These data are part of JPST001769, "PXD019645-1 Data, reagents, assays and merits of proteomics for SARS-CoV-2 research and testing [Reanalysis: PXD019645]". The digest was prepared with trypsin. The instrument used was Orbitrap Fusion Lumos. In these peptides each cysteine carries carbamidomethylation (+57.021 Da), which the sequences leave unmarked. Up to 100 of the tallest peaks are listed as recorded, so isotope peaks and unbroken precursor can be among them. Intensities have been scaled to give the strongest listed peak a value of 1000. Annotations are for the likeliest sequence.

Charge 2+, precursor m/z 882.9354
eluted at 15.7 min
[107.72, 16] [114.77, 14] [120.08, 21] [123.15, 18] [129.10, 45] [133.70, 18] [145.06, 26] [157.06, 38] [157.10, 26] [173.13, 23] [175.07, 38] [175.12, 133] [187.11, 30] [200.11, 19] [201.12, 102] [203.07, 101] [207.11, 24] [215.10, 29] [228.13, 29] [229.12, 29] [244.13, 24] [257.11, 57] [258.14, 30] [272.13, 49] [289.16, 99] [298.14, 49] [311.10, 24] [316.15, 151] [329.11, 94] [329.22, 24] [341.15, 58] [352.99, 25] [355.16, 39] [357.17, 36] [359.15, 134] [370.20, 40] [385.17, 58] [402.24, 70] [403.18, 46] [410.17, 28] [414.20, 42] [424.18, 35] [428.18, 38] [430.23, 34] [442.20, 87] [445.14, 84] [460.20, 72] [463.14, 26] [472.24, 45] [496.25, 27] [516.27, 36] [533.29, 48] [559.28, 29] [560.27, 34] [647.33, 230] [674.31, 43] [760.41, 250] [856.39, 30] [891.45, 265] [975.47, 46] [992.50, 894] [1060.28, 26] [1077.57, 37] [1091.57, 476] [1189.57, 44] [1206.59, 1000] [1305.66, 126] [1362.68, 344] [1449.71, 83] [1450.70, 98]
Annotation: 1206.59 is y10; 992.50 is y8; 1091.57 is y9; 1362.68 is y12; 891.45 is y7; 760.41 is y6; 647.33 is y5; 316.15 is b3; 359.15 is internal SGVD; 175.12 is y1; 1305.66 is y11; 201.12 is internal LS; 203.07 is b2; 289.16 is y2; 442.20 is b5-18; 1449.71 is y13; 460.20 is b5; 402.24 is y3; 385.17 is b4-18; 298.14 is b3-18; 272.13 is y2-17; 533.29 is y4; 975.47 is y8-17; 403.18 is b4; 129.10 is internal GV-28; 1189.57 is y10-17; 674.31 is b7; 175.07 is a2; 258.14 is internal LSG; 187.11 is internal VD-28; 229.12 is internal DL; 559.28 is b6; 215.10 is internal VD; 228.13 is internal LN; 145.06 is internal SG; 157.10 is internal GV; 244.13 is internal SGV; 173.13 is internal LS-28
Likeliest peptide: SDLSGVDVTMLNMLNR
Reliability: almost certain, 99%
Could also be: -
Mass error: +0.9 ppm
Intensity explained: 82%
Precursor neutral mass: 1763.856 Da
Residues the ladder does not order: S1-D2